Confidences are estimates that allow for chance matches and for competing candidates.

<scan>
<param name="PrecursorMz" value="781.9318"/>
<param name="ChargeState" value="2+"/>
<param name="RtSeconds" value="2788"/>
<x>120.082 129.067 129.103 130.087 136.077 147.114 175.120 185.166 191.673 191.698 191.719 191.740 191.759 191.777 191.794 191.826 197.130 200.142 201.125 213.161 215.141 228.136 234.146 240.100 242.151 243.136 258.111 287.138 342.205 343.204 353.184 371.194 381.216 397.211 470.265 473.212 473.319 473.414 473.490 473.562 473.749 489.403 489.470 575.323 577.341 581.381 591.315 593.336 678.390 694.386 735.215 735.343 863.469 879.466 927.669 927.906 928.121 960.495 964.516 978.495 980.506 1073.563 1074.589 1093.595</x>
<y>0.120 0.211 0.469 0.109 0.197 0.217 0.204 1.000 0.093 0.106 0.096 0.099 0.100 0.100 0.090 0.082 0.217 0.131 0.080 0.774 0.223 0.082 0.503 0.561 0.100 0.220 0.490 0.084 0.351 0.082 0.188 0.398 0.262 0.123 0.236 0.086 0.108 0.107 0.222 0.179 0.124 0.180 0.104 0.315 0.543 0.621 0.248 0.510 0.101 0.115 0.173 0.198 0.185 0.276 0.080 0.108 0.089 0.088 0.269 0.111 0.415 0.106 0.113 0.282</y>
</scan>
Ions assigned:
147.11 → y1 +K
234.15 → y2 +S
381.22 → y3 +F
593.34 → y5 +P(ox)V
694.39 → y6 +T
879.47 → y8 +GQ
980.51 → y9 +T
1093.60 → y10 +L
213.16 → b2 +VL
342.21 → b3 +E
470.27 → b4 +Q
129.10 → y1-H2O
130.09 → y1-NH3
575.32 → y5-H2O
185.17 → a2
287.14 → int TGQ
353.18 → int LEQ-H2O
371.19 → int LEQ
120.08 → immonium F
Assignment: VLEQLTGQTP(ox)VFSK [moderate]
Measured neutral mass: 1561.849 Da

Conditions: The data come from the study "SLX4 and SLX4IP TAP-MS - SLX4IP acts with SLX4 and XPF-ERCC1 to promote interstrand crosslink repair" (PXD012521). This one is from Homo sapiens. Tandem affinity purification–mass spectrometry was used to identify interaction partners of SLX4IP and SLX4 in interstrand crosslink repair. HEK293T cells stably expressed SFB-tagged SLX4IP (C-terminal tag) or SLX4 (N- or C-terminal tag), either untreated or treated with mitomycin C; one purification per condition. Digestion enzyme: trypsin. Spectra were acquired by HCD fragmentation; the instrument was Q Exactive.